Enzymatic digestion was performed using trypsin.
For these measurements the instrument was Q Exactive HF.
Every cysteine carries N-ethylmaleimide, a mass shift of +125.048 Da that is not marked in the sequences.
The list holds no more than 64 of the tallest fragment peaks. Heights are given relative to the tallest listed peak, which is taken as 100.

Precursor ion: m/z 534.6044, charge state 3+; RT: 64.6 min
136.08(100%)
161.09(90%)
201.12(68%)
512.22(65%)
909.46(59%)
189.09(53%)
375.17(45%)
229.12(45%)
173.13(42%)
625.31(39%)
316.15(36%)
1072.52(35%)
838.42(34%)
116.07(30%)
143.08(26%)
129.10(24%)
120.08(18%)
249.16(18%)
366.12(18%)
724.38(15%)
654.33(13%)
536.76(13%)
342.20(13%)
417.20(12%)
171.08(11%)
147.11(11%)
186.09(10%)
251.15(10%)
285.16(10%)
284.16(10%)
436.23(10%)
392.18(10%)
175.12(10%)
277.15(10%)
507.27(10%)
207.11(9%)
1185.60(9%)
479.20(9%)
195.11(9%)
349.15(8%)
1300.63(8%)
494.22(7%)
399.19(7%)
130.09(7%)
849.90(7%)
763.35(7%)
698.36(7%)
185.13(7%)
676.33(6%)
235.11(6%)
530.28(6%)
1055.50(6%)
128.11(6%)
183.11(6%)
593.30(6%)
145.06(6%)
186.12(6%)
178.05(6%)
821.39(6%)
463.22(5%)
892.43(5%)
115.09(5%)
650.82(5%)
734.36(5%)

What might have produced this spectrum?
TSLDLYANVIHCK
Confidence in the match: 99%

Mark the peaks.
  147.11 y(1) +K
  375.17 y(2) +C
  512.22 y(3) +H
  625.31 y(4) +I
  724.38 y(5) +V
  838.42 y(6) +N
  909.46 y(7) +A
  1072.52 y(8) +Y
  536.76 y(8)^2
  1185.60 y(9) +L
  593.30 y(9)^2
  1300.63 y(10) +D
  650.82 y(10)^2
  189.09 b(2) +TS
  417.20 b(4) +LD
  530.28 b(5) +L
  129.10 y(1)-H2O
  130.09 y(1)-NH3
  494.22 y(3)-H2O
  821.39 y(6)-NH3
  892.43 y(7)-NH3
  1055.50 y(8)-NH3
  698.36 y(11)-H2O^2
  171.08 b(2)-H2O
  284.16 b(3)-H2O
  399.19 b(4)-H2O
  161.09 a(2)
  173.13 int SL-CO
  183.11 int SL-H2O
  186.09 int AN
  201.12 int SL
  207.11 int YA-CO
  229.12 int LD
  235.11 int YA
  249.16 int LY-CO
  251.15 int IH
  277.15 int LY
  285.16 int ANV
  316.15 int SLD
  342.20 int LDL
  349.15 int YAN
  366.12 int HC
  392.18 int DLY
  463.22 int DLYA
  479.20 int IHC
  136.08 immonium Y

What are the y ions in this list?
y1, y2, y3, y4, y5, y6, y7, y8, y9 and y10.